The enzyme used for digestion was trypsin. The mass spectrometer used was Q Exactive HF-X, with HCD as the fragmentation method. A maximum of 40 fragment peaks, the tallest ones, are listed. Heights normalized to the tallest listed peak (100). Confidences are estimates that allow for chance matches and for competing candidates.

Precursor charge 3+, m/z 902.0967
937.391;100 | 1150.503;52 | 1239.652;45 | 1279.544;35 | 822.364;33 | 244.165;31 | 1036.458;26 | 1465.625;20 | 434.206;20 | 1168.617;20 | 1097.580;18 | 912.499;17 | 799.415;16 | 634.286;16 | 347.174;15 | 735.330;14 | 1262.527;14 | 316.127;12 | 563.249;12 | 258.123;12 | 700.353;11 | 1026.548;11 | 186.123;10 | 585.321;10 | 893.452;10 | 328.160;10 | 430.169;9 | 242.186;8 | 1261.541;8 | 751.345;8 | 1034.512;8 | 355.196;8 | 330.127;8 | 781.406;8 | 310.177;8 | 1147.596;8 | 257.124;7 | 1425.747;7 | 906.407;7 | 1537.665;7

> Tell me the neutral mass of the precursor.
2703.268 Da, from (m/z − 1.00728) × 3.

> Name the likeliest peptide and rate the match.
#1 LKEVDDVLGGAAAWENVDSTAESCPK (0.99)

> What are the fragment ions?
y9 (937.391) | y11 (1150.503) | b13 (1239.652) | y12 (1279.544) | y8 (822.364) | y2 (244.165) | y10 (1036.458) | y13 (1465.625) | y4 (434.206) | b12 (1168.617) | b11 (1097.580) | b8 (912.499) | b7 (799.415) | y6 (634.286) | y3 (347.174) | y7 (735.330) | y12-NH3 (1262.527) | int WE (316.127) | y5 (563.249) | int AW (258.123) | b6 (700.353) | b10 (1026.548) | b5 (585.321) | int WEN (430.169) | b2 (242.186) | y12-H2O (1261.541) | int VDD (330.127) | b7-H2O (781.406) | int GGAA (257.124) | b14 (1425.747)

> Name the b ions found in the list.
b2, b5, b6, b7, b8, b10, b11, b12, b13 and b14.

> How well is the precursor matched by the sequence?
Using the theoretical m/z of 902.0972, one obtains an error of -0.6 ppm.

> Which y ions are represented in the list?
y2, y3, y4, y5, y6, y7, y8, y9, y10, y11, y12 and y13.

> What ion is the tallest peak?
The peak at m/z 937.391 is assigned to y9, which represents the last 9 residues (DSTAESCPK), charge 1+.